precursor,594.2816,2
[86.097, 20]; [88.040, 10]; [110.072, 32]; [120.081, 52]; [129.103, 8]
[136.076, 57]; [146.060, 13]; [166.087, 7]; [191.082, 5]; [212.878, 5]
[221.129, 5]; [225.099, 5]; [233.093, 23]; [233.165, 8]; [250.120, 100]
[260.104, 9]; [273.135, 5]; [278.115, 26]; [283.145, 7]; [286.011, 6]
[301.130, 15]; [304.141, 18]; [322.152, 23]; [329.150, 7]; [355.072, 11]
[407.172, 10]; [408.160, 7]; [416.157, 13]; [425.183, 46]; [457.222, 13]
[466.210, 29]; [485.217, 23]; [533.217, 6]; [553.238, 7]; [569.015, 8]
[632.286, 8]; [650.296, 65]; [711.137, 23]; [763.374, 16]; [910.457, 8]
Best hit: NYFIPSHYF (very strong)
Share of listed intensity explained: 78%
Backbone bonds with an ion: 7 of 8
Observed mass: 1186.549 Da
Residues the ladder does not order: N1-Y2
Annotation: {"86.10": "immonium L/I", "110.07": "immonium H", "120.08": "immonium F", "136.08": "immonium Y", "166.09": "y1", "225.10": "internal SH", "250.12": "a2", "260.10": "b2-H2O", "273.14": "internal HY-CO", "278.12": "b2", "301.13": "internal HY", "304.14": "internal PSH-H2O", "322.15": "internal PSH", "329.15": "y2", "407.17": "b3-H2O", "408.16": "b3-NH3", "425.18": "b3", "466.21": "y3", "485.22": "internal PSHY", "553.24": "y4", "632.29": "y5-H2O", "650.30": "y5", "763.37": "y6", "910.46": "y7"}

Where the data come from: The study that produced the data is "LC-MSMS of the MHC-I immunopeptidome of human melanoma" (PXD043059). The sample material stems from Homo sapiens. The sample: extract: MHC class I immunoprecipitated peptides. Digestion protocol: none (no protease). The experiment used orbitrap as its mass spectrometer.